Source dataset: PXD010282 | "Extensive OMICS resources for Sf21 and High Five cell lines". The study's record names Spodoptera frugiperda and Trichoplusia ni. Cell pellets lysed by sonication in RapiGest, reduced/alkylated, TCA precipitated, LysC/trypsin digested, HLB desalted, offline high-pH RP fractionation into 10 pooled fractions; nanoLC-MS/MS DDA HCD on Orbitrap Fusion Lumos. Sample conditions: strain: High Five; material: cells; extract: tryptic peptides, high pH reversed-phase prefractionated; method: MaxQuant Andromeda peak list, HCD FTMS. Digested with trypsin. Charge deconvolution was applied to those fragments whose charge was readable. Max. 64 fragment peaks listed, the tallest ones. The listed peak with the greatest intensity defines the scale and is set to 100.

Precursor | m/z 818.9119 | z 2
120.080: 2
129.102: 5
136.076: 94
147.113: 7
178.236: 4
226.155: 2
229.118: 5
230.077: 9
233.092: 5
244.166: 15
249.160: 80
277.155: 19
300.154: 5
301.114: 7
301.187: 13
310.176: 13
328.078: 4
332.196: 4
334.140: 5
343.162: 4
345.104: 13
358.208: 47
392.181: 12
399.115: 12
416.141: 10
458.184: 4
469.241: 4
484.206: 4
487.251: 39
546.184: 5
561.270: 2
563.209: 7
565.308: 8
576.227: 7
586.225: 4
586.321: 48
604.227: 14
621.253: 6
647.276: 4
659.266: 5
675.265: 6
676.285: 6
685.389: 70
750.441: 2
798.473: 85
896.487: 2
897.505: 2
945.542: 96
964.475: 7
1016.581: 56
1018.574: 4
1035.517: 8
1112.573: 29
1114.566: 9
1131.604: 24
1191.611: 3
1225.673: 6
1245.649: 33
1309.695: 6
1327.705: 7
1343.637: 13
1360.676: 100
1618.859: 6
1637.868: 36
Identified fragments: 147.113 is y(1) +K, 244.166 is y(2) +P, 301.187 is y(3) +G, 358.208 is y(4) +G, 487.251 is y(5) +E, 586.321 is y(6) +V, 685.389 is y(7) +V, 798.473 is y(8) +I, 945.542 is y(9) +F, 1016.581 is y(10) +A, 1131.604 is y(11) +D, 1245.649 is y(12) +N, 1360.676 is y(13) +D, 277.155 is b(2) +YL, 392.181 is b(3) +D, 621.253 is b(5) +ND, 129.102 is y(1)-H2O, 226.155 is y(2)-H2O, 469.241 is y(5)-H2O, 604.227 is b(5)-NH3, 675.265 is b(6)-NH3, 249.160 is a(2), 229.118 is int. LD, 230.077 is int. DN, 301.114 is int. NDA, 332.196 is int. AFI, 334.140 is int. DAF, 343.162 is int. LDN, 345.104 is int. DND, 416.141 is int. DNDA, 120.080 is imm. F, 136.076 is imm. Y
Best match: YLDNDAFIVVEGGPK (0.99)
Chemical formula: C75H113N17O24
Bond coverage: 13 of 14
Protein's organism: Trichoplusia ni